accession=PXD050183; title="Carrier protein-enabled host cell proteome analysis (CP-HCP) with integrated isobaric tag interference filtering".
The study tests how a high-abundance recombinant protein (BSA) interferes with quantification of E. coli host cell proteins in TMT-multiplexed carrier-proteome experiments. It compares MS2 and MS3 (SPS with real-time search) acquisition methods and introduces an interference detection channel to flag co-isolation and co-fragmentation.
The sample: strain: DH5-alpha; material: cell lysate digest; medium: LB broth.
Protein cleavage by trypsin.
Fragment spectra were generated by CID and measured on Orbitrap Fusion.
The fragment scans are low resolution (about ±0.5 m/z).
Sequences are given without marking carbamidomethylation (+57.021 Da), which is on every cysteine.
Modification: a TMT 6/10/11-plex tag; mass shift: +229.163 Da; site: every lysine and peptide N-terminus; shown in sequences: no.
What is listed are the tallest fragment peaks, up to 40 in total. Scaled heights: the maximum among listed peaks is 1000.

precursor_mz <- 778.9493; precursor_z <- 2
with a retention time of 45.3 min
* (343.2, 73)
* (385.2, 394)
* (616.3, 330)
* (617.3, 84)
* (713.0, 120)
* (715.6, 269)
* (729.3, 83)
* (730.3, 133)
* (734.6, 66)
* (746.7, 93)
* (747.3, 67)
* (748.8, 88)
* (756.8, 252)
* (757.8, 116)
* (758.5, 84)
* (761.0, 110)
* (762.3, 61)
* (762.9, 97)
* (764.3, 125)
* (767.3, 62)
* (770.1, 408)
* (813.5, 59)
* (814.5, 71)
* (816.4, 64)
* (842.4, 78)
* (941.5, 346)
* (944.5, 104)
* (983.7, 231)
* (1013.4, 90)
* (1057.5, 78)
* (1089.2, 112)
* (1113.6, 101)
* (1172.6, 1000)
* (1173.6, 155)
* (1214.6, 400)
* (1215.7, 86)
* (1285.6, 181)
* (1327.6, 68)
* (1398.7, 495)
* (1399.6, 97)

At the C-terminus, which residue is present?
Arginine (R).

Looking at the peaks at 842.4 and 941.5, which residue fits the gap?
It works out to 99.1, which fits valine (V) (residue mass 99.1).

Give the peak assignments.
{"b1": 343.2, "y3": 385.2, "b4": 616.3, "b4 isotope": 617.3, "b5": 715.6, "p-H2O^2+": 770.1, "b6": 816.4, "y7": 842.4, "y8": 941.5, "b7": 944.5, "b8": 1057.5, "y10": 1113.6, "b9": 1172.6, "b9 isotope": 1173.6, "y11": 1214.6, "y11 isotope": 1215.7, "b10": 1285.6}

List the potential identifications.
ITGDVTQIDLPR, near certain, 99%

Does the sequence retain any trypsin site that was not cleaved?
No site was missed.

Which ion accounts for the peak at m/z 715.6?
Assignment for m/z 715.6: b5, i.e. the first 5 residues (ITGDV), charge 1+.

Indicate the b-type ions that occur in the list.
b1, b4, b5, b6, b7, b8, b9 and b10.